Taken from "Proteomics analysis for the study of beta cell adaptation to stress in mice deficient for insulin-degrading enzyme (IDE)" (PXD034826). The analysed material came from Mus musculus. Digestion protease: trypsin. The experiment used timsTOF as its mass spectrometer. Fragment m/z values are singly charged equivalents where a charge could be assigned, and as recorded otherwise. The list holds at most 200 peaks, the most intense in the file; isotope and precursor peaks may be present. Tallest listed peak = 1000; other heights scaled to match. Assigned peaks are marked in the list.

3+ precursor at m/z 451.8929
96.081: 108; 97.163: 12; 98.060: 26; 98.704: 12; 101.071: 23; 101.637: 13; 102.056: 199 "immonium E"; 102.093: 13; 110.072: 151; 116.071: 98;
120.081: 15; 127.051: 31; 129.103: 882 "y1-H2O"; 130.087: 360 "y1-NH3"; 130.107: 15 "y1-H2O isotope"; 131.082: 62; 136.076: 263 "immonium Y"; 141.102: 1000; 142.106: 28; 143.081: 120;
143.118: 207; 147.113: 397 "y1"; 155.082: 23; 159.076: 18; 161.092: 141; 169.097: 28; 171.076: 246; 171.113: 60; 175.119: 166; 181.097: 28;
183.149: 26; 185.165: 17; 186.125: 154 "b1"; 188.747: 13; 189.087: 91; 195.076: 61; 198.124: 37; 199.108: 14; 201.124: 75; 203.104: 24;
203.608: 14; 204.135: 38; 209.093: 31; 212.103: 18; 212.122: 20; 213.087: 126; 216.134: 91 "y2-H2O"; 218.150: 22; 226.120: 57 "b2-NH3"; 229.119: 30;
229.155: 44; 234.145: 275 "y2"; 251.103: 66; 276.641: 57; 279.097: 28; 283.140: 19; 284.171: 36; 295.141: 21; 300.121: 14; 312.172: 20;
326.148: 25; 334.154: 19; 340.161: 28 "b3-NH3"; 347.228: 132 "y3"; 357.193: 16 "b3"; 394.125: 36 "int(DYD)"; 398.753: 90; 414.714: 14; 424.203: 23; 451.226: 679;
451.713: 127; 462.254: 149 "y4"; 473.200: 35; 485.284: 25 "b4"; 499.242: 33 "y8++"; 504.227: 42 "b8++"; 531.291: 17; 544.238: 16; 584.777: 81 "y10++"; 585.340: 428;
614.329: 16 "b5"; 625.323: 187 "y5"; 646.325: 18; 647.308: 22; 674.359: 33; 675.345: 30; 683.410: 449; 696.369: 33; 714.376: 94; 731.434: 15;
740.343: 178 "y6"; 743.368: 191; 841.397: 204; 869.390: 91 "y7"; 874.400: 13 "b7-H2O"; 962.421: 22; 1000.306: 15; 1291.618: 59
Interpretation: [+57.0215]-KGNKEDYDLSK [0.60]; or K[+57.0215]GNKEDYDLSK [0.15]
The site of the modification is ambiguous.